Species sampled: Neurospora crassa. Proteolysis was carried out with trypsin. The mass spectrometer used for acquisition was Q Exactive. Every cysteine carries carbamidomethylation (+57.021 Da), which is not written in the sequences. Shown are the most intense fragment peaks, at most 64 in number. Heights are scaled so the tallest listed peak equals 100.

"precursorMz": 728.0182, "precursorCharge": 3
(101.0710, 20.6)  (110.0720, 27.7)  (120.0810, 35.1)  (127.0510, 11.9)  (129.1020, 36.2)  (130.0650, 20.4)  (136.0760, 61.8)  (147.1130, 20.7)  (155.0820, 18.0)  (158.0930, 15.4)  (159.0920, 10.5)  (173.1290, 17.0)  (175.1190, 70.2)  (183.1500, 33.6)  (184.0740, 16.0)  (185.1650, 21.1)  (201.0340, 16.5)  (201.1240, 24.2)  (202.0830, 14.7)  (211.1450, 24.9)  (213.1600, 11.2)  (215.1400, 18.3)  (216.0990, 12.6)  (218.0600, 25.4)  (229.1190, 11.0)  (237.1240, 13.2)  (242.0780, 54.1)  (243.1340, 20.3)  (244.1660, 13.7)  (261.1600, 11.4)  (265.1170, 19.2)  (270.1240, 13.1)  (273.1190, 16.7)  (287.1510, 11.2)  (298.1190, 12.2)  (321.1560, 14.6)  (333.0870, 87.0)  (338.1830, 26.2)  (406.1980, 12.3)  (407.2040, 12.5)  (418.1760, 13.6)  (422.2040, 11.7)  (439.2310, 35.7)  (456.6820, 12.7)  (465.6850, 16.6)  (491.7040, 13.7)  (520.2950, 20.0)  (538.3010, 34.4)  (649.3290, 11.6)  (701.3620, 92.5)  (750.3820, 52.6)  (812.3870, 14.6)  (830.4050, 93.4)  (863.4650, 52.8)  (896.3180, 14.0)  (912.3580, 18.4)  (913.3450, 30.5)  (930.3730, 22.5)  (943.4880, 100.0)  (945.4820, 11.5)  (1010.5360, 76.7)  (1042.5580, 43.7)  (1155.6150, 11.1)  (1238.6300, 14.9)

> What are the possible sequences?
QWTNNDNGPLVLEYVTYR
Conf.: 90%

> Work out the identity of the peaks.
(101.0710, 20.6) [a1]  (110.0720, 27.7) [?]  (120.0810, 35.1) [?]  (127.0510, 11.9) [?]  (129.1020, 36.2) [?]  (130.0650, 20.4) [?]  (136.0760, 61.8) [imm. Y]  (147.1130, 20.7) [?]  (155.0820, 18.0) [internal GP]  (158.0930, 15.4) [y1-NH3]  (159.0920, 10.5) [imm. W]  (173.1290, 17.0) [internal VT-CO]  (175.1190, 70.2) [y1]  (183.1500, 33.6) [internal PL-CO]  (184.0740, 16.0) [?]  (185.1650, 21.1) [internal LV-CO]  (201.0340, 16.5) [?]  (201.1240, 24.2) [internal VT]  (202.0830, 14.7) [?]  (211.1450, 24.9) [internal PL]  (213.1600, 11.2) [internal LV]  (215.1400, 18.3) [internal LE-CO]  (216.0990, 12.6) [internal TN]  (218.0600, 25.4) [?]  (229.1190, 11.0) [?]  (237.1240, 13.2) [internal TY-CO]  (242.0780, 54.1) [?]  (243.1340, 20.3) [internal LE]  (244.1660, 13.7) [?]  (261.1600, 11.4) [?]  (265.1170, 19.2) [internal TY]  (270.1240, 13.1) [?]  (273.1190, 16.7) [?]  (287.1510, 11.2) [a2]  (298.1190, 12.2) [b2-NH3]  (321.1560, 14.6) [y2-NH3]  (333.0870, 87.0) [?]  (338.1830, 26.2) [y2]  (406.1980, 12.3) [internal LEY]  (407.2040, 12.5) [?]  (418.1760, 13.6) [?]  (422.2040, 11.7) [y3-NH3]  (439.2310, 35.7) [y3]  (456.6820, 12.7) [?]  (465.6850, 16.6) [?]  (491.7040, 13.7) [?]  (520.2950, 20.0) [?]  (538.3010, 34.4) [y4]  (649.3290, 11.6) [?]  (701.3620, 92.5) [y5]  (750.3820, 52.6) [?]  (812.3870, 14.6) [y6-H2O]  (830.4050, 93.4) [y6]  (863.4650, 52.8) [?]  (896.3180, 14.0) [?]  (912.3580, 18.4) [b8-H2O]  (913.3450, 30.5) [b8-NH3]  (930.3730, 22.5) [b8]  (943.4880, 100.0) [y7]  (945.4820, 11.5) [?]  (1010.5360, 76.7) [?]  (1042.5580, 43.7) [y8]  (1155.6150, 11.1) [?]  (1238.6300, 14.9) [?]

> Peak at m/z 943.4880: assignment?
The peak at m/z 943.4880 is assigned to y7, which represents the last 7 residues (LEYVTYR), charge 1+.

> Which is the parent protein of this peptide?
Pyruvate dehydrogenase E1 component subunit alpha (ace-2, Q7RYJ2), residues 295 to 312.

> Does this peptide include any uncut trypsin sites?
None.